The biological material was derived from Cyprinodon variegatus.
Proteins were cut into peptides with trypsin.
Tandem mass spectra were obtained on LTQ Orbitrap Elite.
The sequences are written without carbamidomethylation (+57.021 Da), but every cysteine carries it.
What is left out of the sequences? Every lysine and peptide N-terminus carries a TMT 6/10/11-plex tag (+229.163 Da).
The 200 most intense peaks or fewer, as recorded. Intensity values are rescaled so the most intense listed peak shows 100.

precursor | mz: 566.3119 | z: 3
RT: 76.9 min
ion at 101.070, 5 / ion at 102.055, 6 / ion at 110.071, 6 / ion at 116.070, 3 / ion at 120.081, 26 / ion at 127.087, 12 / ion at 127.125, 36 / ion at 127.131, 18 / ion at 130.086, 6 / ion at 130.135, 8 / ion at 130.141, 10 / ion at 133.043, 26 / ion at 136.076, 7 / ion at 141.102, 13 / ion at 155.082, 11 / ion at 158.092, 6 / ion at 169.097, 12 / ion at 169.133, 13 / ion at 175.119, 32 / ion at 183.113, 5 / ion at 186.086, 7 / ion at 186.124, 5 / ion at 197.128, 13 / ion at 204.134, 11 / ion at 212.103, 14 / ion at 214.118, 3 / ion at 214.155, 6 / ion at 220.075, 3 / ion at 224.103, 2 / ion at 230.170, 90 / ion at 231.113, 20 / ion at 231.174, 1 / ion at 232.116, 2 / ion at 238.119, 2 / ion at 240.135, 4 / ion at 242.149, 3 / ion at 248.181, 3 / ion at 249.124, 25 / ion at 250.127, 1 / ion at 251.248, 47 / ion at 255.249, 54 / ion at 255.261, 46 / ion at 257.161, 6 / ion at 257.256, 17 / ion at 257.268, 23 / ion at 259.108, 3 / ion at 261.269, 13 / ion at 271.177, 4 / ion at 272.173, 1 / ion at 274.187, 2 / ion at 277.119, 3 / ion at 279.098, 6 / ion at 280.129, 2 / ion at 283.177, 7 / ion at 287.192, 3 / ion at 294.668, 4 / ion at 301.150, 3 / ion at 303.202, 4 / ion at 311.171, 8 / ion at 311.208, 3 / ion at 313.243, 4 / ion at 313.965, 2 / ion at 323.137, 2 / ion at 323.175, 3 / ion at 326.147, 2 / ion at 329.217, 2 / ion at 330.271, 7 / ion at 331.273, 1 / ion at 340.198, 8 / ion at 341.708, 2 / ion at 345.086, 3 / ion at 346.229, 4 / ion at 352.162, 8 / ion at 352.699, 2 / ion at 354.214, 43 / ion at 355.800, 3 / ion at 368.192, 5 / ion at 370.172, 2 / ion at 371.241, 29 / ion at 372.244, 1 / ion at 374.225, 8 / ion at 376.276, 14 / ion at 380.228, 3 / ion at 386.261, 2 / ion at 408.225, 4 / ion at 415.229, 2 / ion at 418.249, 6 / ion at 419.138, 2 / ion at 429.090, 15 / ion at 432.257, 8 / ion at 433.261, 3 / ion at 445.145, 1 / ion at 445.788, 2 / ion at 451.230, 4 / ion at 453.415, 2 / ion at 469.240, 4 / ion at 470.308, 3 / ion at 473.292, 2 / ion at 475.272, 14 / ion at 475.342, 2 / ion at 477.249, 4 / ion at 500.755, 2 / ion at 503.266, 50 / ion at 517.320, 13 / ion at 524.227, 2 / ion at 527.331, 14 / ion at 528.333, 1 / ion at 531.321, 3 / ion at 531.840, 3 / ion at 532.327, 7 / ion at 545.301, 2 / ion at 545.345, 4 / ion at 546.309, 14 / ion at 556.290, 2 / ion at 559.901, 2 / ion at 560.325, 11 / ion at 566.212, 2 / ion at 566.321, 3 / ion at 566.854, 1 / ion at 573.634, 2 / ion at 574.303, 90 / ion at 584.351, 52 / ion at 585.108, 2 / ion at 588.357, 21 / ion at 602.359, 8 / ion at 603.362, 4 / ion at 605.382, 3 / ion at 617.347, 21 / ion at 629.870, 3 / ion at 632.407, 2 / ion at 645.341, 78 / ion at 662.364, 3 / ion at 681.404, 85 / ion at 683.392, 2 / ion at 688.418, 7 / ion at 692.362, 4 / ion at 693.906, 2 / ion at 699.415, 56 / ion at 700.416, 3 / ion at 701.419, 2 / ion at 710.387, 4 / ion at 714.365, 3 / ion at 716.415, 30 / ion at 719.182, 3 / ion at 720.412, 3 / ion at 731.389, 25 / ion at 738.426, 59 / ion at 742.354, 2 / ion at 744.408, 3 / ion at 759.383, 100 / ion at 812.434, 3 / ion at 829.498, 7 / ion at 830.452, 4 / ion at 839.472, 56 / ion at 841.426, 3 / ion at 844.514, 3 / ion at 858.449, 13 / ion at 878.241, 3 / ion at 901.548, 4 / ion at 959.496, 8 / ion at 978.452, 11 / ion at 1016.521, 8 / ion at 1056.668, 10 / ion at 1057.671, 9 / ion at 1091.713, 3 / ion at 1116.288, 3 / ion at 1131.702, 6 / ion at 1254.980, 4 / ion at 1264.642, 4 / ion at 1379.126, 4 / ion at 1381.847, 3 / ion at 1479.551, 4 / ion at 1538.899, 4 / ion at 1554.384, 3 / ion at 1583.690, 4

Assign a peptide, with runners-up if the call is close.
GSEAANVTGPGGVPVR - almost certain

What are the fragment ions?
175.119 y1+ +R, 274.187 y2+ +V, 371.241 y3+ +P, 186.124 y3++, 470.308 y4+ +V, 527.331 y5+ +G, 584.351 y6+ +G, 681.404 y7+ +P, 738.426 y8+ +G, 839.472 y9+ +T, 287.192 b1+ +G, 374.225 b2+ +S, 503.266 b3+ +E, 574.303 b4+ +A, 645.341 b5+ +A, 759.383 b6+ +N, 858.449 b7+ +V, 959.496 b8+ +T, 1016.521 b9+ +G, 158.092 y1-NH3+, 257.161 y2-NH3+, 354.214 y3-NH3+, 556.290 b4-H2O+, 742.354 b6-NH3+, 841.426 b7-NH3+, 346.229 a2+, 475.272 a3+, 546.309 a4+, 617.347 a5+, 731.389 a6+, 830.452 a7+, 127.087 int. GP-CO, 155.082 int. GP, 169.133 int. VP-CO, 186.086 int. AN, 197.128 int. VP, 212.103 int. GPG, 214.118 int. NV, 311.171 int. PGGV, 408.225 int. PGGVP, 102.055 immonium E, 230.170 tag ion, 127.125 tag reporter, 127.131 tag reporter, 130.135 tag reporter, 130.141 tag reporter, 231.174 tag ion isotope, 372.244 y3+ isotope, 528.333 y5+ isotope

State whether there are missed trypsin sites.
None were missed.

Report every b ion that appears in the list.
b1, b2, b3, b4, b5, b6, b7, b8 and b9.

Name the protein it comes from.
Y-box binding protein 2 (A0A3Q2DPP5), residues 90 to 105.